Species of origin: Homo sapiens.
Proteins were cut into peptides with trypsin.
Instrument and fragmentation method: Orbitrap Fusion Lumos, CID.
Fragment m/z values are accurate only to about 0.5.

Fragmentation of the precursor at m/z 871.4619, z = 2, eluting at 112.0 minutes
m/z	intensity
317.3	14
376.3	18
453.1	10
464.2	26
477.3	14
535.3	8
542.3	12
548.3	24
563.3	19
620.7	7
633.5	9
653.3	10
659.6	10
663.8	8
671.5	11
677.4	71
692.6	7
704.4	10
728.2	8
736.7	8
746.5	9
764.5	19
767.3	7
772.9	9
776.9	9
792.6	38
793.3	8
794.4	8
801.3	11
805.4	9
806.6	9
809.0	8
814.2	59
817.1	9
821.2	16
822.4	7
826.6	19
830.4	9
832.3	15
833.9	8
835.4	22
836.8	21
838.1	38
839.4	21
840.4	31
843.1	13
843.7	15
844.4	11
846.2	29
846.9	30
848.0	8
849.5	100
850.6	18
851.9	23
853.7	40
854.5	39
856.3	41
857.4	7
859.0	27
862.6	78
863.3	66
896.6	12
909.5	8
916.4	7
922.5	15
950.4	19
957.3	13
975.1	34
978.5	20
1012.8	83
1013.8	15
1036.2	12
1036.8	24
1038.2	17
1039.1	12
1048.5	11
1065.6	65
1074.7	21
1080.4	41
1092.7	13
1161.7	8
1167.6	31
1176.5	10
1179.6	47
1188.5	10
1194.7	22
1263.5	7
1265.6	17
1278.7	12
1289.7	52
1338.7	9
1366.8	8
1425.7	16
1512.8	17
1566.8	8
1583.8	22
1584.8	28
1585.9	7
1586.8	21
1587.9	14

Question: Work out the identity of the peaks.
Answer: 376.3 y1 +K(tmt); 477.3 y2 +T; 548.3 y3 +A; 677.4 y4 +E; 792.6 y5 +D; 978.5 y6 +W; 1092.7 y7 +N; 1179.6 y8 +S; 1278.7 y9 +V; 1425.7 y10 +F; 317.3 b1 +(tmt)-S; 464.2 b2 +F; 563.3 b3 +V; 764.5 b5 +SN; 950.4 b6 +W; 1065.6 b7 +D; 1194.7 b8 +E; 1265.6 b9 +A; 1366.8 b10 +T; 1161.7 y8-H2O; 746.5 b5-H2O; 1048.5 b7-NH3; 1176.5 b8-H2O; 535.3 a3; 862.6 prec-H2O++

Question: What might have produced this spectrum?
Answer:
* (tmt)-SFVSNWDEATK(tmt), 99%